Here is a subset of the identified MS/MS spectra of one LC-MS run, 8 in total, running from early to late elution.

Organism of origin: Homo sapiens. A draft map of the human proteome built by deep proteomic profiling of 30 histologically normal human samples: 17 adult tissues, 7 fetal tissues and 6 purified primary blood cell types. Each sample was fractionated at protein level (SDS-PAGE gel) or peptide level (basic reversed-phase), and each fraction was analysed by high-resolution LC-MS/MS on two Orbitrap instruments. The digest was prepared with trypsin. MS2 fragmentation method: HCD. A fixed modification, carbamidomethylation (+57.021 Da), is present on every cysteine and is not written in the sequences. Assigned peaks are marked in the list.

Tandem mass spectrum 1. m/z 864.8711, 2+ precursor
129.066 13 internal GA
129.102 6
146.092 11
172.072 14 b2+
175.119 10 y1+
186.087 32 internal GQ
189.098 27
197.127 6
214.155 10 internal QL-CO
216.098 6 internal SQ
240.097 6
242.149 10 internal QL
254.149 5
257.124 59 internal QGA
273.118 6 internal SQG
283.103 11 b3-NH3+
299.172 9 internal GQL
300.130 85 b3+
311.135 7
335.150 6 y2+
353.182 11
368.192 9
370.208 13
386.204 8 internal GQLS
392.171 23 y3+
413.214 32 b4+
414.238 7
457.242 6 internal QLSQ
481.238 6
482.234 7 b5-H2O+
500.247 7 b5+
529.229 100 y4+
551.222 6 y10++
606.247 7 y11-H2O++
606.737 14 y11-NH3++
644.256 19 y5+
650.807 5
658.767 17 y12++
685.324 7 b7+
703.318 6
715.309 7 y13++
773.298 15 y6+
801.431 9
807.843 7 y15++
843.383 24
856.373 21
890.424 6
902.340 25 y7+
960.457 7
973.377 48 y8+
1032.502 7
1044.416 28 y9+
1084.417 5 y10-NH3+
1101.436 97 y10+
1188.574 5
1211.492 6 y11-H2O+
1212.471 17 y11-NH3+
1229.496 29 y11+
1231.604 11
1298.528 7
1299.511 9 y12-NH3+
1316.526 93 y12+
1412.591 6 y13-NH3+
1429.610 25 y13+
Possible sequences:
#1 [+43.0058]-AGQLSQGAAEEDHGCR, 0.99
Protein match: C-type mannose receptor 2 (MRC2, Q9UBG0); Protein positions: 507-522; Neutral mass: 1727.728 Da; Residues whose order the peaks leave open: none

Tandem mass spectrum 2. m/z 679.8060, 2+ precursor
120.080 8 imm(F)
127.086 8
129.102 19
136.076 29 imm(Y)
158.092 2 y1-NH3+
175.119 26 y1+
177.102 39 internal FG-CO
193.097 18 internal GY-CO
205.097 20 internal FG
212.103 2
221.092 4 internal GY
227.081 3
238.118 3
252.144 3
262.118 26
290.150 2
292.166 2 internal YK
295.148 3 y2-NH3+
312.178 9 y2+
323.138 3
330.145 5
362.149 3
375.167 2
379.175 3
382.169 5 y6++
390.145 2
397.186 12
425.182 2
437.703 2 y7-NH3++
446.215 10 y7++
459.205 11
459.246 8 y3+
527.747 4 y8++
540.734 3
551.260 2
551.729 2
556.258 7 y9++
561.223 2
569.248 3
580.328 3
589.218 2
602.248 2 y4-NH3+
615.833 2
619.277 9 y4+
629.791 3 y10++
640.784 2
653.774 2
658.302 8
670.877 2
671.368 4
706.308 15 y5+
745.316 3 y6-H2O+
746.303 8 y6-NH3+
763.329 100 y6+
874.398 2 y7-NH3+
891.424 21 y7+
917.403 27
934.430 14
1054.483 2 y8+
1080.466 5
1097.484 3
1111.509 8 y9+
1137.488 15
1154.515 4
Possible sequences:
#1 [+43.0058]-GFGYKGSCFHR, 0.99
Protein match: Peptidyl-prolyl cis-trans isomerase A (PPIA, P62937); Protein positions: 45-55; Neutral mass: 1357.597 Da; Residues whose order the peaks leave open: none

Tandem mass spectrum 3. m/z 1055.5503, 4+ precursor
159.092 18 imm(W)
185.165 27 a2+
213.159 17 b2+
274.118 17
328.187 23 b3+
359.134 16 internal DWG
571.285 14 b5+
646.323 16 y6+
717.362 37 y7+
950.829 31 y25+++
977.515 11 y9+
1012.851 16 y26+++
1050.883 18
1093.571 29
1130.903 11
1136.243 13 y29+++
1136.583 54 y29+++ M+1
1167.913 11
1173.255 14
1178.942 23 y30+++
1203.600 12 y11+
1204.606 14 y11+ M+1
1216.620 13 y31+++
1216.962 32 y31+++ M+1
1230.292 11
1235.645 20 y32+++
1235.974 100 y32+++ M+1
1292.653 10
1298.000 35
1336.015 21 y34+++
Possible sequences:
#1 VLDWGLQEQLWPHMEALRPRPSVYIPEFIAANQSAR as its M+1 isotope, 0.90
Protein match: Inositol-3-phosphate synthase 1 (ISYNA1, Q9NPH2); Protein positions: 156-191; Neutral mass: 4218.172 Da (M+1 peak); Residues whose order the peaks leave open: V1-L2, E8-L10, P12-I25, P26-E27, F28-I29, A31-R36

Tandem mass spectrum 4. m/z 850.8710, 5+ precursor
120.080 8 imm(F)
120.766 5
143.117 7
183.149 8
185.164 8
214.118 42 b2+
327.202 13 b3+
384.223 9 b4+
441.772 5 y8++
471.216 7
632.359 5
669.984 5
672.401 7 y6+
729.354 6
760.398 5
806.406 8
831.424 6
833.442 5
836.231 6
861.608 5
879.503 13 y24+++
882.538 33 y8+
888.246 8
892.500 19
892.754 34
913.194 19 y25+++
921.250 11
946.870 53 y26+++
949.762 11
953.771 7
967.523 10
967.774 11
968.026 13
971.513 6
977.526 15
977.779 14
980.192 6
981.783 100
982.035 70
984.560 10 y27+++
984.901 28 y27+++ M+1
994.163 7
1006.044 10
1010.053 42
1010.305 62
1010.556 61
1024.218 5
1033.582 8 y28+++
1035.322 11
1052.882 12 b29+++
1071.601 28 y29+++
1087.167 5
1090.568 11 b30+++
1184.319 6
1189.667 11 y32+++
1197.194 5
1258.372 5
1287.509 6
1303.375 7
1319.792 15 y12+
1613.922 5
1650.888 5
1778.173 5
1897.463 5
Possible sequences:
#1 [+43.0058]-AVLGANDPEKNFLTTAIRPHGIFGPRDPQLVPILIEAAR, 0.90
Protein match: Sterol-4-alpha-carboxylate 3-dehydrogenase, decarboxylating (NSDHL, Q15738); Protein positions: 182-220; Neutral mass: 4249.319 Da; Residues whose order the peaks leave open: A1-V2, A5-D7, P8-K10, A16-D27, P28-Q29, P32-I33, L34-R39

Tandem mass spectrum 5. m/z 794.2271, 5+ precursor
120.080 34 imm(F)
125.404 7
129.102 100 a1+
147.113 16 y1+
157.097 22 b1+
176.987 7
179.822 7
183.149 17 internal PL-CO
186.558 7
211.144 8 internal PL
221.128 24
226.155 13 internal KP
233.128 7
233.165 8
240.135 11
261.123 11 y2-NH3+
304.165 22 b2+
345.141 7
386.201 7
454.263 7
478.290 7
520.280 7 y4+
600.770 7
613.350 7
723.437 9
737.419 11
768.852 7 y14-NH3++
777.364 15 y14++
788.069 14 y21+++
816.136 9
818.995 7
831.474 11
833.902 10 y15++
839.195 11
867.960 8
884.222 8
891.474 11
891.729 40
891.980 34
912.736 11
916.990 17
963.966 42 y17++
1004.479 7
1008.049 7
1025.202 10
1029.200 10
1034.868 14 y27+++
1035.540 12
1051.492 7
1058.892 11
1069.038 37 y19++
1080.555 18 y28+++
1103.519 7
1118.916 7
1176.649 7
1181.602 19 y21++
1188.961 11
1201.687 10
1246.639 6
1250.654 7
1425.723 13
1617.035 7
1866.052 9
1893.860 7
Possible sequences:
#1 [+43.0058]-IFTPLLHQIELEKPKPIPYIYGSRGPTEADELMK, 0.90
Protein match: Glucose-6-phosphate 1-dehydrogenase (G6PD, P11413); Protein positions: 464-497; Neutral mass: 3966.099 Da; Residues whose order the peaks leave open: T3-L6, Q8-K13, P14-K15, P16-I17, P18-Y19, Y21-D30, E31-M33

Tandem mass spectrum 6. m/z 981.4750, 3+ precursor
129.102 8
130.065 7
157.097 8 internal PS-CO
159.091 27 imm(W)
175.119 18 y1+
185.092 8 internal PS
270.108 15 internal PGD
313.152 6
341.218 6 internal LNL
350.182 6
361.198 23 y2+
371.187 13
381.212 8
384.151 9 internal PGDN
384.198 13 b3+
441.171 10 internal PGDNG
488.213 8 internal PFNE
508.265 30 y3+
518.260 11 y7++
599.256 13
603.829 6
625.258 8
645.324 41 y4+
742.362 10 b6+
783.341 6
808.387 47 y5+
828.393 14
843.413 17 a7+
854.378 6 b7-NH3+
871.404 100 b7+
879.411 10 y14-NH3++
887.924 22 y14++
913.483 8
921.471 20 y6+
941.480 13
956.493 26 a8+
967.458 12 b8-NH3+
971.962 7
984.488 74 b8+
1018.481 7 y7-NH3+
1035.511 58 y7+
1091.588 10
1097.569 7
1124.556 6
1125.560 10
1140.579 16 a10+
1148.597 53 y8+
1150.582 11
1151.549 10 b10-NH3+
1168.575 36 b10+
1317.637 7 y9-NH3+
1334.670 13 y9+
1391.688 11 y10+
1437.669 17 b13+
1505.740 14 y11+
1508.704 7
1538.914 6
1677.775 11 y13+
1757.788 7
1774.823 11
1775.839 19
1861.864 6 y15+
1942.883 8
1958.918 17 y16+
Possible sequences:
#1 [+43.0058]-SPRPFNEIPSPGDNGWLNLYHFWR, 0.99
Protein match: Cholesterol side-chain cleavage enzyme, mitochondrial (CYP11A1, P05108); Protein positions: 44-67; Neutral mass: 2941.403 Da; Residues whose order the peaks leave open: S1-R3, P4-N6, G12-D13

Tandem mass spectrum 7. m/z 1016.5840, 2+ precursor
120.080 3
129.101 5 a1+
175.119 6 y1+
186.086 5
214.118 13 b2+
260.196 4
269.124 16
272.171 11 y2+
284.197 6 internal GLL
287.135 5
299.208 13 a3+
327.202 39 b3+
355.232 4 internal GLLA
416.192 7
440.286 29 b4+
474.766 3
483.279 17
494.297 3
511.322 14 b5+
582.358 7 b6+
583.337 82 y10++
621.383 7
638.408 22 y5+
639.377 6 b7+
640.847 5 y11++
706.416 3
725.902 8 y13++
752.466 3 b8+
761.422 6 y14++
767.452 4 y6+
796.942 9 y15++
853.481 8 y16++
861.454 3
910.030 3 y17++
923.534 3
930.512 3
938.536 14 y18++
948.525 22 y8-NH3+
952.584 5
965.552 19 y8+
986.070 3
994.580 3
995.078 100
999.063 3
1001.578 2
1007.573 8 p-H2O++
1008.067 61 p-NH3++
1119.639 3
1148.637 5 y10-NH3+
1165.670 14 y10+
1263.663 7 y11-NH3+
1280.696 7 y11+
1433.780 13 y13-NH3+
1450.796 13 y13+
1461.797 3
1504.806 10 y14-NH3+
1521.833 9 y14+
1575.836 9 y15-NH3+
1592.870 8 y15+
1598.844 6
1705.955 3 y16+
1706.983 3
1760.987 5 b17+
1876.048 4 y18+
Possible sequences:
#1 [+43.0058]-LGLLAAGLDSLPTEPLRPR, 0.99
Protein match: EMILIN-3 (EMILIN3, Q9NT22); Protein positions: 703-721; Neutral mass: 2031.153 Da; Residues whose order the peaks leave open: S10-L11, P12-T13, P15-R17

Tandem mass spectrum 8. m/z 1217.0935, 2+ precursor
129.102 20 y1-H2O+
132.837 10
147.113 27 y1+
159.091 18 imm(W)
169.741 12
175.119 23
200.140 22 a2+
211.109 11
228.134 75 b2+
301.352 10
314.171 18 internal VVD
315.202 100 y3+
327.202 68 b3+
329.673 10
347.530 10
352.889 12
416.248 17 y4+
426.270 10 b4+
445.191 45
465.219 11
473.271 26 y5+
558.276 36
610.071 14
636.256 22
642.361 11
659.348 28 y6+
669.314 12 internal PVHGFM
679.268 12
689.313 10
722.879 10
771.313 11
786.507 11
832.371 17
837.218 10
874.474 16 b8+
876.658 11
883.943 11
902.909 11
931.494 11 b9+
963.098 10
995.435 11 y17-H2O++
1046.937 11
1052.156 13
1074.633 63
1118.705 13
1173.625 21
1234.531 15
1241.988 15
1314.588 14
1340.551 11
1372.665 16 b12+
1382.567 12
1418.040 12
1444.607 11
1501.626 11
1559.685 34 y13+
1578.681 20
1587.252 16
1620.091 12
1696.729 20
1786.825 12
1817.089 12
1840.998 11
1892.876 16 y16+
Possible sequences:
#1 [+43.0058]-AIVVDPVHGFMYWTDWGTPAK, 0.99
Protein match: Low-density lipoprotein receptor (LDLR, P01130); Protein positions: 521-541; Neutral mass: 2432.172 Da; Residues whose order the peaks leave open: A1-I2, P6-H8, F10-Y12, W13-D15, P19-A20